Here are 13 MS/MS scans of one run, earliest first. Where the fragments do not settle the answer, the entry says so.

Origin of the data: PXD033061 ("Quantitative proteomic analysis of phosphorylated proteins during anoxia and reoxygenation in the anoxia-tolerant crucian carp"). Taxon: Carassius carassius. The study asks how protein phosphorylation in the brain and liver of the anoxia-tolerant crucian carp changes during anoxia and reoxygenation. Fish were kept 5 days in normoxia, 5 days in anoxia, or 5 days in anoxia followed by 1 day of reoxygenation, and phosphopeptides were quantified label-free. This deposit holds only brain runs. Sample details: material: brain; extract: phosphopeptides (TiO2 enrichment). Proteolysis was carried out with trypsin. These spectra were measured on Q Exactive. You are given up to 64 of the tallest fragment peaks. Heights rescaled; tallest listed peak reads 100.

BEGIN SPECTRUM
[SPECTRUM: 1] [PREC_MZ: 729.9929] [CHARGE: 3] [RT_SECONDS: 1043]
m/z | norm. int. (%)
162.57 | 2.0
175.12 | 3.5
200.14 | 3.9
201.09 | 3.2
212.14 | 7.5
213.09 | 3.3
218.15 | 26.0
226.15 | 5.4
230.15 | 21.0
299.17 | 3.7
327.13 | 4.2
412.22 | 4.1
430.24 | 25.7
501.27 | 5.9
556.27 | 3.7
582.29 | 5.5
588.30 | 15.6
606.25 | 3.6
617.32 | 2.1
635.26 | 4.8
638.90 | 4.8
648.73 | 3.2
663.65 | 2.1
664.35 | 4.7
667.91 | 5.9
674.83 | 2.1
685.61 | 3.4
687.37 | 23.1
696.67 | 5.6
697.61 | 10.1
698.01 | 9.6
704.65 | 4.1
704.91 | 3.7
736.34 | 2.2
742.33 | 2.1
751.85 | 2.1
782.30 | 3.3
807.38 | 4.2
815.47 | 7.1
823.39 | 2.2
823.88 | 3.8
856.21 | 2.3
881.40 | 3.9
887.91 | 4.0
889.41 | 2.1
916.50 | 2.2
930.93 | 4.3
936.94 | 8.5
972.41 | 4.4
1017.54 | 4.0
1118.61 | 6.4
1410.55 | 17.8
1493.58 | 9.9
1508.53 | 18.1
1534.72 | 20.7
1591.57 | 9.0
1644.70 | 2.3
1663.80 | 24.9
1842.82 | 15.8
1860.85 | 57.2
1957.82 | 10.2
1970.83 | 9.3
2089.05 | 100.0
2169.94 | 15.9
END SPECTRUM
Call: TKS[Phospho]QEGEDDTTTKVSAPDAK, probability 0.99
Labelled peaks:
200.14	y2-H2O
212.14	b2-H2O
213.09	int PD
218.15	y2
230.15	b2
299.17	b3-H3PO4
412.22	y4-H2O
501.27	y5
556.27	b5-H3PO4
588.30	y6
617.32	y12 2+
674.83	y13 2+
687.37	y7
751.85	b14-H3PO4 2+
815.47	y8
887.91	y17-NH3 2+
916.50	y9
930.93	y18-H3PO4 2+
1118.61	y11
1534.72	y15
1860.85	y18-H3PO4
1970.83	b18

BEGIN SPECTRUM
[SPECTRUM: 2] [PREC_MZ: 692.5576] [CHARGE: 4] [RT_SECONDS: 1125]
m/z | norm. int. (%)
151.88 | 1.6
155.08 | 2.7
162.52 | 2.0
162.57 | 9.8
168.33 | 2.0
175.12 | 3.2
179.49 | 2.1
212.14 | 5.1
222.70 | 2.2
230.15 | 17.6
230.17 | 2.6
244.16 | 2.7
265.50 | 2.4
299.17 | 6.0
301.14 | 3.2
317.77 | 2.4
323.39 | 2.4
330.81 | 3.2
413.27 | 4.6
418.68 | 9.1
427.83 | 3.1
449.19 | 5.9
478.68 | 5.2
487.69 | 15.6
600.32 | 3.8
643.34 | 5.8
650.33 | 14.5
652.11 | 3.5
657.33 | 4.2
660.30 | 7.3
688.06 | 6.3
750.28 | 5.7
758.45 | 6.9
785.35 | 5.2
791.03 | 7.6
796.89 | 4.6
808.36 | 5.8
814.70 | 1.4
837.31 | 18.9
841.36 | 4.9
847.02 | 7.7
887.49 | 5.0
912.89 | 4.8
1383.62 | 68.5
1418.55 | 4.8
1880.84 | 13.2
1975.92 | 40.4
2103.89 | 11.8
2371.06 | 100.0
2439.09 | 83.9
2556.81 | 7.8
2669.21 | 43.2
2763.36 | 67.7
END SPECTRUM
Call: TKS[Phospho]PGLSGGERPSSVSSVHSEGDC[Carbamidomethyl]NR, probability 0.85; else other, probability 0.15
Labelled peaks:
175.12	y1
212.14	b2-H2O
230.15	b2
299.17	b3-H3PO4
449.19	y3
478.68	y8-H2O 2+
487.69	y8 2+
688.06	precursor-H2O 4+
750.28	y6
791.03	y23 3+
808.36	b8
837.31	y7
2103.89	y20
2371.06	y23

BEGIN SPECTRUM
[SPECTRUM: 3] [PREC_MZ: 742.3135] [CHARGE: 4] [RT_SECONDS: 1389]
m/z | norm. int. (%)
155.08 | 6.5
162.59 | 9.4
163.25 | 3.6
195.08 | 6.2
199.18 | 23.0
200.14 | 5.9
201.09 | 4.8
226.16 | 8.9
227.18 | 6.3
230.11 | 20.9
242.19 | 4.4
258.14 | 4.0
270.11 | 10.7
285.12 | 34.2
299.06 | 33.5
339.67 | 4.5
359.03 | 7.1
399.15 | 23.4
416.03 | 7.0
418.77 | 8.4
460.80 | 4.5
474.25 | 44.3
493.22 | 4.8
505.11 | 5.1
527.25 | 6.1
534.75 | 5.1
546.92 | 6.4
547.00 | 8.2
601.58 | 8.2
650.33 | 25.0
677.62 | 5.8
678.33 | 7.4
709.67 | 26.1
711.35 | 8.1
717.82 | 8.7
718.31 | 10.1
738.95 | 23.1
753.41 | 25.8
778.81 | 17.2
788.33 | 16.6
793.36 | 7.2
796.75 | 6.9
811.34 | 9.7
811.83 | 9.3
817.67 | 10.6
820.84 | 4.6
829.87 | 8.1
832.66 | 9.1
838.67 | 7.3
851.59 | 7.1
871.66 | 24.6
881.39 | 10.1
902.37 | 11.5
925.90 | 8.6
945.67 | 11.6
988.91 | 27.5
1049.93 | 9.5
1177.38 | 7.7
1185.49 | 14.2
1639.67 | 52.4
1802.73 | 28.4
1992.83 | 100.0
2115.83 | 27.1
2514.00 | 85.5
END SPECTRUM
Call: LLKPGDEPS[Phospho]EYTDEEDM[Oxidation]KDHQKHE, probability 0.55; else LLKPGDEPSEYT[Phospho]DEEDM[Oxidation]KDHQKHE, probability 0.25; else LLKPGDEPSEY[Phospho]TDEEDM[Oxidation]KDHQKHE, probability 0.10
Labelled peaks, taking the likeliest candidate:
199.18	a2
227.18	b2
270.11	int PGD
285.12	y2
339.67	y5 2+
399.15	int PGDE
534.75	y8 2+
678.33	y5
717.82	precursor-H3PO4 4+
753.41	b7
778.81	y12 2+
793.36	y6
820.84	y13-NH3 2+
902.37	y14-NH3 2+
1639.67	y13-H2O
1802.73	y14-H2O
2115.83	y17-H3PO4
2514.00	y21-H3PO4

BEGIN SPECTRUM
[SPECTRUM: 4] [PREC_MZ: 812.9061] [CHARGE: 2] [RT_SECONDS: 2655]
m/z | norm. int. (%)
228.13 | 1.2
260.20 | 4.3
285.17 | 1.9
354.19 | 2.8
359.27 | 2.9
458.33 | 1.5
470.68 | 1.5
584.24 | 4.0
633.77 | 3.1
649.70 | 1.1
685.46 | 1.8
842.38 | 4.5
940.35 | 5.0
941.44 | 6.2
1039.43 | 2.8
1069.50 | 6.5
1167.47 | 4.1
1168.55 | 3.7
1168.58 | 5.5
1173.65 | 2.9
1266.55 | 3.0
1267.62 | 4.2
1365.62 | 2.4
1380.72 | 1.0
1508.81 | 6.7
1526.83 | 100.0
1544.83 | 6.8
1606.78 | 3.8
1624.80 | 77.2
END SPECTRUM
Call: RQS[Phospho]SSAQDVQVVLK, probability 0.95
Labelled peaks:
260.20	y2
285.17	b2
354.19	b3-H3PO4
359.27	y3
458.33	y4
470.68	b8 2+
584.24	b10 2+
633.77	b11 2+
685.46	y6
842.38	b8-H3PO4
940.35	b8
941.44	b9-H3PO4
1039.43	b9
1069.50	b10-H3PO4
1167.47	b10
1168.58	b11-H3PO4
1173.65	y11
1266.55	b11
1365.62	b12
1380.72	b13-H3PO4
1624.80	precursor

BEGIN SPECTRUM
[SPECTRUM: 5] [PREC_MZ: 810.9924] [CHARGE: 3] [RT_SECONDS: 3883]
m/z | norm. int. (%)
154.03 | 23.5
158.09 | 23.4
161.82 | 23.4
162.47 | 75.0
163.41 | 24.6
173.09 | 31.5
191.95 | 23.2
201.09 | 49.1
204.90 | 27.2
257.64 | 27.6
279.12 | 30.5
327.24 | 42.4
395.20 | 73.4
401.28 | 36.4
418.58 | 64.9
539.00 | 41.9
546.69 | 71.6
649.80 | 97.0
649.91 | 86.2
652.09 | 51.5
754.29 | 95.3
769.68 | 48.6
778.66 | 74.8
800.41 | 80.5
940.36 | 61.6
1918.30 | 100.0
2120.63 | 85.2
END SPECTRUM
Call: KVVNYSQFNES[Phospho]DDADEDYGR, probability 0.25; else KVVNYS[Phospho]QFNESDDADEDYGR, probability 0.20; else KVVNY[Phospho]SQFNESDDADEDYGR, probability 0.15; else other, probability 0.40
Labelled peaks, taking the likeliest candidate:
158.09	y1-NH3
327.24	b3
395.20	y3
754.29	y6
940.36	y8

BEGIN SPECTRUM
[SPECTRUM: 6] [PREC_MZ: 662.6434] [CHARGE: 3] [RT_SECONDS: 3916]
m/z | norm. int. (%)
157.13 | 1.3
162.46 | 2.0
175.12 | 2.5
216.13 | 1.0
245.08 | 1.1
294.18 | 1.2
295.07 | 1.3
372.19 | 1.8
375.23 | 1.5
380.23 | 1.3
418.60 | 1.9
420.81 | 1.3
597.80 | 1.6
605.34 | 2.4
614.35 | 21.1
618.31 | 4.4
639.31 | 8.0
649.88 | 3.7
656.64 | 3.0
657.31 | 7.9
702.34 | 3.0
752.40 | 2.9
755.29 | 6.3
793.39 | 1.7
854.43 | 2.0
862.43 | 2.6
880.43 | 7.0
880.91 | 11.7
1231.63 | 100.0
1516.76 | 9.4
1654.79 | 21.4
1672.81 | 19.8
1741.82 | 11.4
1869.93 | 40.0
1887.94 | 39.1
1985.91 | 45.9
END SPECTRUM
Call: KSSS[Phospho]LGDIREEEAELSR, probability 0.95
Labelled peaks:
175.12	y1
216.13	b2
375.23	y3
656.64	precursor-H2O 3+
702.34	y12 2+
755.29	b7
793.39	y14-H3PO4 2+
880.43	y16-H3PO4 2+
1231.63	y10
1516.76	y13
1672.81	y15-H3PO4
1985.91	precursor

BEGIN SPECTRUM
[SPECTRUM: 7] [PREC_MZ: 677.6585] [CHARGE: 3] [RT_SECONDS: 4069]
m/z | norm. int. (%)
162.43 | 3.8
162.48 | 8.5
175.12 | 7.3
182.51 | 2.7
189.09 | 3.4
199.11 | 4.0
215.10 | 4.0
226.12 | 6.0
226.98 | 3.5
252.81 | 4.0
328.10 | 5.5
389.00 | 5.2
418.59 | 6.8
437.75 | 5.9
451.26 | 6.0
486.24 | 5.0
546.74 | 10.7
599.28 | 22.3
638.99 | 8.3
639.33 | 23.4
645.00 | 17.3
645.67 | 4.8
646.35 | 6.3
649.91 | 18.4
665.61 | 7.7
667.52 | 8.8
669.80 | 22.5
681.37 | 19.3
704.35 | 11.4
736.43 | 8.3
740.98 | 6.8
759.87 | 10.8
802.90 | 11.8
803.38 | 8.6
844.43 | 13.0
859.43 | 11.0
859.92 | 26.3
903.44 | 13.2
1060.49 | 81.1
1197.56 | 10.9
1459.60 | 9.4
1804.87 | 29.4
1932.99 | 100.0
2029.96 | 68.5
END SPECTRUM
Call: KSLS[Phospho]QPLHSEYTELYR, probability 0.98
Labelled peaks:
175.12	y1
199.11	b2-NH3
226.12	int QP
451.26	y3
486.24	b8 2+
599.28	y9 2+
645.00	precursor-H3PO4 3+
681.37	y5
704.35	y11 2+
736.43	b7-H3PO4
759.87	y12-NH3 2+
802.90	y13-H3PO4 2+
844.43	y6
859.43	y14-H3PO4 2+
1060.49	y8
1197.56	y9
1804.87	y15-H3PO4

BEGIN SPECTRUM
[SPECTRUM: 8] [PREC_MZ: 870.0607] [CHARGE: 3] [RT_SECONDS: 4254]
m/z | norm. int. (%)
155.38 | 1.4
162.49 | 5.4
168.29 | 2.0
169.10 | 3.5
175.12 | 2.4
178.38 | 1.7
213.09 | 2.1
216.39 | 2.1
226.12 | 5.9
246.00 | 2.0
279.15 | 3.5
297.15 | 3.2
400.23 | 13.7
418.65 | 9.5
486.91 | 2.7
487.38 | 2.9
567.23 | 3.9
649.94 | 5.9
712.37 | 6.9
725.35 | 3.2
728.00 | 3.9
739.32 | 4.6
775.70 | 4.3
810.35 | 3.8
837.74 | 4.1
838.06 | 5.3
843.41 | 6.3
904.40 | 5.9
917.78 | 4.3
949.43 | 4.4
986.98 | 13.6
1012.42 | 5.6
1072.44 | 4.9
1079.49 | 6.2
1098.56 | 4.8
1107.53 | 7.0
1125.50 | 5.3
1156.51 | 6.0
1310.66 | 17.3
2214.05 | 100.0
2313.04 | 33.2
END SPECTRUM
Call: APQPGSPNYC[Carbamidomethyl]KPDALAMATAS[Phospho]PQR, probability 0.98
Labelled peaks:
169.10	b2
175.12	y1
213.09	int PD
226.12	int PQ
279.15	b3-H2O
297.15	b3
400.23	y3
567.23	y4
712.37	y7-H3PO4
739.32	y6
810.35	y7
843.41	y8-H3PO4
986.98	y18-H3PO4 2+
1012.42	y9
1072.44	b10
1079.49	y19 2+
1098.56	y11-H3PO4
1107.53	y21-H3PO4 2+
1125.50	y10
1156.51	y21 2+
1310.66	y13-H3PO4
2214.05	y21-H3PO4

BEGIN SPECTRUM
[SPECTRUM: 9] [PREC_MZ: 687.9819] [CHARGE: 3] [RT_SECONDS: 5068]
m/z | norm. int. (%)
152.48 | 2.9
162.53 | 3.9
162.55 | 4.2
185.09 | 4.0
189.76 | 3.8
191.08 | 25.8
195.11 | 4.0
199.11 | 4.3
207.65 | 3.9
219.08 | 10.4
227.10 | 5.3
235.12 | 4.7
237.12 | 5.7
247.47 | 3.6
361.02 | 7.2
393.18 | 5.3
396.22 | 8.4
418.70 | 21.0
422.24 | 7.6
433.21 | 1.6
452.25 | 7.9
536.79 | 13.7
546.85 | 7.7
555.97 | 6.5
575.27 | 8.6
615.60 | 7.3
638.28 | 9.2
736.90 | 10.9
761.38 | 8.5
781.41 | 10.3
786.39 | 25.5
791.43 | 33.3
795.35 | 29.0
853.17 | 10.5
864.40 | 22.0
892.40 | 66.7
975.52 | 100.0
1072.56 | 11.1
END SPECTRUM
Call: SMSPHSVS[Phospho]PPPSPEIFASK, probability 0.70; else SMSPHS[Phospho]VSPPPSPEIFASK, probability 0.10; else SMS[Phospho]PHSVSPPPSPEIFASK, probability 0.10
Labelled peaks, taking the likeliest candidate:
185.09	int SP
191.08	a2
195.11	int PP
199.11	int PE-CO
219.08	b2
227.10	int PE
235.12	int PH
396.22	y7 2+
452.25	y4
536.79	y10 2+
781.41	y15-H3PO4 2+
791.43	y7
795.35	b8-H3PO4
892.40	b9-H3PO4
975.52	y9
1072.56	y10

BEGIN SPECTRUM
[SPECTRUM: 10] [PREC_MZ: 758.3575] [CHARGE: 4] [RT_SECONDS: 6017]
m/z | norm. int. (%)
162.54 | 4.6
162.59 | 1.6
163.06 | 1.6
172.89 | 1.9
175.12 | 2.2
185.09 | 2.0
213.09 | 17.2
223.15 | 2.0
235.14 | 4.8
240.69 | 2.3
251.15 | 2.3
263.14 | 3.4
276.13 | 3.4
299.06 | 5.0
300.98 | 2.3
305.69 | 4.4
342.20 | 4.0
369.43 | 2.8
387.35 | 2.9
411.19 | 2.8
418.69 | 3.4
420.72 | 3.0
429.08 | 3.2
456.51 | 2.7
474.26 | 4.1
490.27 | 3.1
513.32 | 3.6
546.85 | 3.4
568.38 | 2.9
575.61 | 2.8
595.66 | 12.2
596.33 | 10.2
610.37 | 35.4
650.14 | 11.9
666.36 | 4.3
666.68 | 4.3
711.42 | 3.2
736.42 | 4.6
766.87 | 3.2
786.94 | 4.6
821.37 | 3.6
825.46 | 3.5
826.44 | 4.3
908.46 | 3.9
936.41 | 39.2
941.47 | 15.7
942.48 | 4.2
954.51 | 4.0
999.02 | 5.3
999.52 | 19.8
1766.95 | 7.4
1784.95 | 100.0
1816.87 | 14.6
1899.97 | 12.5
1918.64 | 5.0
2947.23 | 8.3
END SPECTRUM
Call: HLGS[Phospho]LSEDDPDPDTLYLKETHLGIER, probability 0.50; else HLGSLS[Phospho]EDDPDPDTLYLKETHLGIER, probability 0.40
Labelled peaks, taking the likeliest candidate:
175.12	y1
185.09	int DP-CO
213.09	int DP
223.15	a2
251.15	b2
411.19	b8-H3PO4 2+
474.26	y4
595.66	y15 3+
666.36	y17 3+
736.42	y12 2+
786.94	y13 2+
821.37	b8-H3PO4
825.46	y7
936.41	b9-H3PO4
954.51	y8
999.02	y17 2+
1766.95	y15-H2O
1784.95	y15
1899.97	y16

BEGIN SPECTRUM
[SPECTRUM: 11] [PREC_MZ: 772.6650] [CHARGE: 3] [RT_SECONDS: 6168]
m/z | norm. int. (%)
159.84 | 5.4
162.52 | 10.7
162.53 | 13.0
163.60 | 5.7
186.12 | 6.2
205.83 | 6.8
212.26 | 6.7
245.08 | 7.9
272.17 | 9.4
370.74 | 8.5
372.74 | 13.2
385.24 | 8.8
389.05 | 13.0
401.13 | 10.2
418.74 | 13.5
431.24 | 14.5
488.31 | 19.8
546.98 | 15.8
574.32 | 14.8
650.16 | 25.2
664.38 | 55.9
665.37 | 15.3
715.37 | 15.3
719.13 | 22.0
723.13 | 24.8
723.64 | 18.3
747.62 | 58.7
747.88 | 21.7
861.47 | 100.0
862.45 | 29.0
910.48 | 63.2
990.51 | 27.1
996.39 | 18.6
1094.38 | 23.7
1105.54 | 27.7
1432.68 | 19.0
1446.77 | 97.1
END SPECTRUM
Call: EGS[Phospho]DKAADEEVDEPFEIVEK, probability 0.60; else other, probability 0.40
Labelled peaks:
431.24	y7 2+
488.31	y4
861.47	y7
990.51	y8
1094.38	b10-H2O
1105.54	y9

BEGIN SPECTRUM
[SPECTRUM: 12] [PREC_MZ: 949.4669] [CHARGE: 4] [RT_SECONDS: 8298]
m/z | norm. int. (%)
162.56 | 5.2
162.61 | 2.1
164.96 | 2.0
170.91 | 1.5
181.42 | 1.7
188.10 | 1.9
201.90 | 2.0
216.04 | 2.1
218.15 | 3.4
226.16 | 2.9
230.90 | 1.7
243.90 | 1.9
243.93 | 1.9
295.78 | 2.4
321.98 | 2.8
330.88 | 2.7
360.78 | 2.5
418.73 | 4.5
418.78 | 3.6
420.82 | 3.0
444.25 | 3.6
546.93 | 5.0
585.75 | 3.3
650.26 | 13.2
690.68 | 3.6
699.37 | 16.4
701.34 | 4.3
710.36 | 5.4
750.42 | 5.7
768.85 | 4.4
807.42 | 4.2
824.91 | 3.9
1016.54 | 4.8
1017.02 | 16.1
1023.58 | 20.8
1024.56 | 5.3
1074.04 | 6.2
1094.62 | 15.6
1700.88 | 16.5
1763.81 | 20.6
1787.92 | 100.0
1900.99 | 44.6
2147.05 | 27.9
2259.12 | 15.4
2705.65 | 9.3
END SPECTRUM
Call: DVKPKPTSIDDS[Phospho]TALDMLSSDFSAVAPVKPSAPEAK, probability 0.30; else DVKPKPTS[Phospho]IDDSTALDMLSSDFSAVAPVKPSAPEAK, probability 0.25; else DVKPKPTSIDDST[Phospho]ALDMLSSDFSAVAPVKPSAPEAK, probability 0.15; else DVKPKPT[Phospho]SIDDSTALDMLSSDFSAVAPVKPSAPEAK, probability 0.15
Labelled peaks, taking the likeliest candidate:
218.15	y2
226.16	int KP
418.73	b8-NH3 2+
444.25	y4
699.37	y7
807.42	y16 2+
1023.58	y10
1074.04	y21 2+
1094.62	y11
1700.88	y17
1763.81	b16
1787.92	y18
1900.99	y19
2147.05	y21

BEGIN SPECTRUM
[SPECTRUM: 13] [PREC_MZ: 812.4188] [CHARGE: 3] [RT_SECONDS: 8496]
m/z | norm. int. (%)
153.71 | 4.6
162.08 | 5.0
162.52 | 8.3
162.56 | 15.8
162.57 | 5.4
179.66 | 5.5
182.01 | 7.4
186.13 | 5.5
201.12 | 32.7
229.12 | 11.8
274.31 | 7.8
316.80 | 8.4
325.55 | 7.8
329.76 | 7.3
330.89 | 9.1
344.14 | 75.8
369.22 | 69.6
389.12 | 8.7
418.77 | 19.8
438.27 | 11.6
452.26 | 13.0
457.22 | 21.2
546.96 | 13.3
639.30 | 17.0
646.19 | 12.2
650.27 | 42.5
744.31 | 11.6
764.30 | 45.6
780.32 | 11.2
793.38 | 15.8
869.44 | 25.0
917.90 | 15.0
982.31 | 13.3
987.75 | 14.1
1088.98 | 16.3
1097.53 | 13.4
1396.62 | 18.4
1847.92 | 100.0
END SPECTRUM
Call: DLDLIQSTQLESTLSLKT[Phospho]PPR, probability 0.80; else other, probability 0.20
Labelled peaks:
201.12	a2
229.12	b2
344.14	b3
369.22	y3
452.26	y4-H3PO4
457.22	b4
869.44	y15 2+
1847.92	y16-H2O